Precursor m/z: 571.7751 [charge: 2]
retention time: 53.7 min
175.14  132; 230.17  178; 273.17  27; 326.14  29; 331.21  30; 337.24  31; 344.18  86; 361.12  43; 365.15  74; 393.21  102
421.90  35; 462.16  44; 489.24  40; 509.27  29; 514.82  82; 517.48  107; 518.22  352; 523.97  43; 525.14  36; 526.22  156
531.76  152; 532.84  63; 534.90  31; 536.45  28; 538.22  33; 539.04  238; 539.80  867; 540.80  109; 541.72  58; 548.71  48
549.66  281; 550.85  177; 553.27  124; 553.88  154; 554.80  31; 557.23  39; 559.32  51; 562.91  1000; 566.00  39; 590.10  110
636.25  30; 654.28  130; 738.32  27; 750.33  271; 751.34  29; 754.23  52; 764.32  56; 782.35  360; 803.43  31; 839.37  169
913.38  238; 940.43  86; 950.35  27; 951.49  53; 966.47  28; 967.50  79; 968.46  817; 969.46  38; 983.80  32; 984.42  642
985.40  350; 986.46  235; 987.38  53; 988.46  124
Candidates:
#1 [TMT6plex]-YC[Carbamidomethyl]TQGER: 99%
Share of listed intensity explained: 40% | Protein: GDH/6PGL endoplasmic bifunctional protein (H6pd, A6IUC4) | Species: Rattus norvegicus | Termini: one end was not made by the enzyme
Peaks accounted for:
y1 175.14
y3 361.12
y4 489.24
y6 750.33
b1 393.21
b2 553.27
b3 654.28
b4 782.35
b5 839.37
b6 968.46
y3-NH3 344.18
b3-H2O 636.25
b4-H2O 764.32
b6-H2O 950.35
b6-NH3 951.49
a1 365.15
a6 940.43
parent-H2O++ 562.91
y6 M+1 751.34
b6 M+1 969.46

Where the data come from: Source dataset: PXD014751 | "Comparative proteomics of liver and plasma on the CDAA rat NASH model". The sample comes from Rattus norvegicus. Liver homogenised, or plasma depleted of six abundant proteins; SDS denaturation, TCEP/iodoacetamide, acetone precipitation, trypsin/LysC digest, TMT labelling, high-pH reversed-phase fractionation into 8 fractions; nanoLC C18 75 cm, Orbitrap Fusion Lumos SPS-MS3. Experimental condition: strain: Han Wistar (RjHan:WI); time: 12 weeks on diet; diet: CDAA and CSAA animals mixed in one TMT plex. Enzyme used for proteolysis: trypsin. For these measurements the instrument was Orbitrap Fusion Lumos and fragmentation was done by CID. Fragment m/z values are accurate only to about 0.5.